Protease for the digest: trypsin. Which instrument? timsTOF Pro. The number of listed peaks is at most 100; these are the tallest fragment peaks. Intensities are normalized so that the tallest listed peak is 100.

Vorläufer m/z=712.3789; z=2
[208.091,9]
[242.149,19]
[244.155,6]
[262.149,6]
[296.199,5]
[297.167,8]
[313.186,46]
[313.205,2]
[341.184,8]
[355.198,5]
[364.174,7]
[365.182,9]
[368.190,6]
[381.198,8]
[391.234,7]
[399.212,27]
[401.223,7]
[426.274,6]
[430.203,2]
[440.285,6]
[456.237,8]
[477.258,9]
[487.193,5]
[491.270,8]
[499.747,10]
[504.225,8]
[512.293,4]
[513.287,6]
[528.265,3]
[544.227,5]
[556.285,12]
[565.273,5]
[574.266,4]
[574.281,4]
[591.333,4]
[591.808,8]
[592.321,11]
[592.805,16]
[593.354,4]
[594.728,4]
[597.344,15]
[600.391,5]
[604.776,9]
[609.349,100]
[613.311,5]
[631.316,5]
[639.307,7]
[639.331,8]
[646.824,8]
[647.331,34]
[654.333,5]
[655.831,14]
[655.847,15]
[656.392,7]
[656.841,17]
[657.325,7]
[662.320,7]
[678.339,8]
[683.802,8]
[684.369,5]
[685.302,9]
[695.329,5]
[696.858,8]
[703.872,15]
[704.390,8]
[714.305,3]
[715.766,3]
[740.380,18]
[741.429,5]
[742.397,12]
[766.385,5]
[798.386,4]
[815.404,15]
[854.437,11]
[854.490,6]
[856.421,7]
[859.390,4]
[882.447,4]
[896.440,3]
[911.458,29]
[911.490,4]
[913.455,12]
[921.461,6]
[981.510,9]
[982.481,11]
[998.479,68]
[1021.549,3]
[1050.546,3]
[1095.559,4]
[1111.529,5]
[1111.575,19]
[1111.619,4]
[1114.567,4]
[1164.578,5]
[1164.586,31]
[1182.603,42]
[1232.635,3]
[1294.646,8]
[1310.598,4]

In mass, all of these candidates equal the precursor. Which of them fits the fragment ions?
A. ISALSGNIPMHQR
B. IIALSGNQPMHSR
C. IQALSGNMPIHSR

C fits best. Number of matched b and y ions: 1 for A, 3 for B and 20 for C.

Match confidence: confident, 99%
Peak assignments:
  242.15 b2
  262.15 y2
  313.19 b3
  381.20 y3-H2O
  399.21 y3
  426.27 b4
  456.24 y8^2
  499.75 y9^2
  512.29 y4
  556.29 y10^2
  591.33 y5-H2O
  591.81 y11^2
  592.32 y5-NH3
  609.35 y5
  646.82 y12-H2O^2
  647.33 y12-NH3^2
  655.83 y12^2
  684.37 b7
  703.87 prec-NH3^2
  740.38 y6
  798.39 b8-NH3
  815.40 b8
  854.44 y7
  911.46 y8
  998.48 y9
  1111.58 y10
  1164.59 y11-H2O
  1182.60 y11